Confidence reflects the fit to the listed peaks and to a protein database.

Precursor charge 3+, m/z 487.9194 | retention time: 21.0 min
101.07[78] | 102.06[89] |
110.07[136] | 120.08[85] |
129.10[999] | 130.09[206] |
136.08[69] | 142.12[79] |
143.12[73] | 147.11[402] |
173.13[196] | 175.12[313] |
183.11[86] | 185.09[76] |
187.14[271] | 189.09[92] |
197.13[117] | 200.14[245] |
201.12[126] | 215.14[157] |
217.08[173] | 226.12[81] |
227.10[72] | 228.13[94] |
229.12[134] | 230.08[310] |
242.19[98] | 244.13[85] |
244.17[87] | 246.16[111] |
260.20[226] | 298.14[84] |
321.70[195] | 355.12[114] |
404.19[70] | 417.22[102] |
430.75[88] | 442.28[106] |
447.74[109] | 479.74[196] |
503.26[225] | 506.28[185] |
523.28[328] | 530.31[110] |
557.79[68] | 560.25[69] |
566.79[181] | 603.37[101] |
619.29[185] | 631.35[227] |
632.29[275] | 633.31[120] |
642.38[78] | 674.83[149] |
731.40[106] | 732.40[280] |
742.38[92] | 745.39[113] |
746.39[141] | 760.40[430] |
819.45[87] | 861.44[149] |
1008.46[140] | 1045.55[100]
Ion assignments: immonium Q (101.07) | immonium E (102.06) | y1-H2O (129.10) | y1-NH3 (130.09) | y1 (147.11) | a2 (173.13) | b2-H2O (183.11) | b2 (201.12) | y9(2+) (523.28) | y10-H2O(2+) (557.79) | y10(2+) (566.79) | y12(2+) (674.83) | y7 (819.45) | y9 (1045.55)
Ranking:
1. ISESPEDTSKLQK	0.98
Modified residues: none; Molecular formula: C61H104N16O25; Error: +0.4 ppm; Intensity explained: 30%; Cleavages seen: 6 of 12; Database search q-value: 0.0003; Residues whose order the peaks leave open: P5-E6, D7-Q12

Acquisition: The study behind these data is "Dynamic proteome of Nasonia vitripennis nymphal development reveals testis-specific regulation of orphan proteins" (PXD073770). The sample was obtained from Nasonia vitripennis. Proteolysis was carried out with trypsin. The experiment used Q Exactive HF as its mass spectrometer.